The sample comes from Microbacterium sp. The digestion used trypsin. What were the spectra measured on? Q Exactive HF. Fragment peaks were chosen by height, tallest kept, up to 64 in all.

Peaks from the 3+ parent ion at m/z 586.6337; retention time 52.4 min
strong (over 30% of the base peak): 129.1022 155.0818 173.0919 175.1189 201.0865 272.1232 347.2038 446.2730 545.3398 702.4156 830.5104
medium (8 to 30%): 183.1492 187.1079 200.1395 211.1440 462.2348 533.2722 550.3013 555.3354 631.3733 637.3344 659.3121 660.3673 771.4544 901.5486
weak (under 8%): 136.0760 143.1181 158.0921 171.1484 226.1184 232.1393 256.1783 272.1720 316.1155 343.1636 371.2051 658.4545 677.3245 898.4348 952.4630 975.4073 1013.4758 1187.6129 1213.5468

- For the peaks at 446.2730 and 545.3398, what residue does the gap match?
  The match is valine (V): gap 99.0668, residue mass 99.0684.

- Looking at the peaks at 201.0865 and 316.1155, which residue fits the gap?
  The gap amounts to 115.0290; the matching residue is aspartate (D) at residue mass 115.0269.

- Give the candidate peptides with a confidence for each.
  AEDVRPPEGFDVVTAR
Match confidence: confident
Other candidates: none in contention

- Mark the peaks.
  175.12 y1; 347.20 y3; 446.27 y4; 545.34 y5; 660.37 y6; 1187.61 y11; 201.09 b2; 316.12 b3; 1213.55 b11; 158.09 y1-NH3; 173.09 a2; 371.21 DVR internal

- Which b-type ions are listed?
  b2, b3 and b11.

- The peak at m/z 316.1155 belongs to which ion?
  The m/z 316.1155 peak is b3, meaning the first 3 residues (AED), charge 1+.

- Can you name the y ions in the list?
  y1, y3, y4, y5, y6 and y11.

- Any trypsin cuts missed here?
  No missed cleavages.